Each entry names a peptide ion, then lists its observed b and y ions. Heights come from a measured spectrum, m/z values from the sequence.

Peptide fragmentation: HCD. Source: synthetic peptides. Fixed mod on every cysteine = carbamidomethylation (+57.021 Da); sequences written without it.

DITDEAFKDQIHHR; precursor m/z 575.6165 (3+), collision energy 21
175.12 3 y1
225.12 2 y3++
229.12 21 b2
312.18 2 y2
330.17 4 b3
345.69 3 y5++
445.19 1 b4
449.24 4 y3
467.25 2 y7++
540.79 5 y8++
574.24 1 b5
640.83 9 y10++
698.34 22 y11++
707.34 2 b12++
748.87 100 y12++
775.87 2 b13++
1035.46 1 b9

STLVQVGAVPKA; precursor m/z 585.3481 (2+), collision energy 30
189.09 19 b2
218.15 8 y2
302.17 29 b3
315.20 100 y3
385.23 4 y8++
401.24 15 b4
414.27 14 y4
434.77 3 y9++
485.31 3 y5
491.31 2 y10++
529.30 7 b5
542.33 32 y6
628.37 5 b6
641.40 28 y7
756.43 4 b8
769.46 42 y8
855.49 3 b9
868.53 32 y9
981.61 11 y10

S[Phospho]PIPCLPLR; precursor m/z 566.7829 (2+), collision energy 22
265.06 2 b2
378.14 60 b3
378.22 19 y6++
385.26 5 y3
434.76 9 y7++
498.34 2 y4
658.37 1 y5
748.31 2 b6
755.42 100 y6
868.51 2 y7

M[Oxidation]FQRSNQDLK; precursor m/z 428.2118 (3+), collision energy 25
147.11 24 y1
260.20 100 y2
290.14 1 b4++
295.11 6 b2
375.22 6 y3
390.68 1 b6++
423.17 3 b3
430.73 17 y7++
454.71 4 b7++
494.76 57 y8++
503.28 6 y4
512.22 17 b8++
568.30 47 y9++
579.27 1 b4
617.33 3 y5
704.36 3 y6
780.35 3 b6

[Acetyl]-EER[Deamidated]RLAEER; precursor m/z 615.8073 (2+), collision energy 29
175.12 48 y1
304.16 100 y2
387.22 8 y6++
433.20 4 y3
465.76 38 y7++
504.24 11 y4
530.28 29 y8++
617.33 15 y5
798.41 4 b6
927.45 53 b7
1056.50 18 b8

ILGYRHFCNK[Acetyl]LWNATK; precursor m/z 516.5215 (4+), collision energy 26
147.11 7 y1
227.18 7 b2
248.16 10 y2
284.20 12 b3
310.16 6 y5++
319.20 13 y3
366.71 1 y6++
433.24 41 y4
444.56 20 b10+++
524.26 3 b8++
544.28 4 b12+++
581.28 13 b9++
582.30 3 b13+++
612.97 20 y14+++
619.32 91 y5
639.66 1 b15+++
650.66 12 y15+++
666.34 100 b10++
722.88 29 b11++
732.40 12 y6
815.92 2 b12++
887.49 2 b7

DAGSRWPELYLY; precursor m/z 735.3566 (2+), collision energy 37
182.08 24 y1
187.07 8 b2
244.09 4 b3
295.17 22 y2
331.12 1 b4
450.20 4 b8++
487.23 21 b5
506.75 4 b9++
673.31 10 b6
770.36 2 b7
899.40 100 b8
1012.48 85 b9
1175.55 55 b10
1283.64 2 y10
1288.63 3 b11

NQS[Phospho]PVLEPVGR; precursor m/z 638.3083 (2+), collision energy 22
175.12 9 y1
232.14 17 y2
243.11 38 b2
410.11 38 b3
428.26 89 y4
557.30 49 y5
581.29 28 y10++
606.23 11 b5
670.39 38 y6
719.31 17 b6
769.46 9 y7
848.35 19 b7
866.51 100 y8
1033.51 38 y9

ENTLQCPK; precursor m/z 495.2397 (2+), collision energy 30
147.11 25 y1
244.09 15 b2
244.17 67 y2
323.17 6 y5++
345.14 6 b3
404.20 71 y3
532.25 100 y4
645.34 62 y5
746.39 52 y6
860.43 6 y7

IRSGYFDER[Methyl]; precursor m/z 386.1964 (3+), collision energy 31
189.13 29 y1
270.19 6 b2
290.64 4 y4++
318.18 100 y2
357.22 3 b3
414.25 46 b4
433.20 79 y3
522.25 4 y8++
577.31 74 b5
580.27 27 y4
724.38 3 b6